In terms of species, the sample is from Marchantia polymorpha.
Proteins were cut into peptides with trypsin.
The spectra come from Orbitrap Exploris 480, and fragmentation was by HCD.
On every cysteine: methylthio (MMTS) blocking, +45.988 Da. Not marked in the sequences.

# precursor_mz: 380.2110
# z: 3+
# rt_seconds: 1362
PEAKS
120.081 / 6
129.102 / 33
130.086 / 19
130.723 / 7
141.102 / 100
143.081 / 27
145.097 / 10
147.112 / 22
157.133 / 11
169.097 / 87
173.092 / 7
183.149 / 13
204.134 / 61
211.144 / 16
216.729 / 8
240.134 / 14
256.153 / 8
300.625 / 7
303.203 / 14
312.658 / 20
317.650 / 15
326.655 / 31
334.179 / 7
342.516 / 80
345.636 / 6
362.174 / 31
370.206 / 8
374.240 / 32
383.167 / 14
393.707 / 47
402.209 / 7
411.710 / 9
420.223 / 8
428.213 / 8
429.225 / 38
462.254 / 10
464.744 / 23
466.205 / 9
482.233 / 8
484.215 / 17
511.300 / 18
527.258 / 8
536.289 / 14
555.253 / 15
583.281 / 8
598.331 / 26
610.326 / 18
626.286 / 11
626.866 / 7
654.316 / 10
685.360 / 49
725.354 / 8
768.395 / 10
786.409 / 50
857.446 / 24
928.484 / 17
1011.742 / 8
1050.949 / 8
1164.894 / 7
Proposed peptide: LPAATSSHAVGK, very high
PTMs: none; Monoisotopic mass: 1137.6142 Da; Precursor error: -2.7 ppm; Cleavages seen: 11 of 11; From protein: Reticulon-like protein (Mp_6g03260, A0AAF6BN29); Position in protein: 24-35; Organism: Marchantia polymorpha; Precursor neutral mass: 1137.611 Da; Residues the ladder does not order: none
Fragment ions: [(129.102, "y1-H2O+"), (130.086, "y1-NH3+"), (141.102, "int(PA-CO)"), (143.081, "int(AA)"), (145.097, "int(AT-CO)"), (147.112, "y1+"), (169.097, "int(PA)"), (173.092, "int(AT)"), (183.149, "a2+"), (204.134, "y2+"), (211.144, "b2+"), (240.134, "int(PAA)"), (256.153, "y5++"), (303.203, "y3+"), (334.179, "y7-H2O++"), (342.516, "y11+++"), (374.240, "y4+"), (383.167, "int(SSHA)"), (393.707, "y8++"), (420.223, "y9-H2O++"), (428.213, "int(PAATS)"), (429.225, "y9++"), (464.744, "y10++"), (511.300, "y5+"), (598.331, "y6+"), (610.326, "b7-H2O+"), (685.360, "y7+"), (768.395, "y8-H2O+"), (786.409, "y8+"), (857.446, "y9+"), (928.484, "y10+")]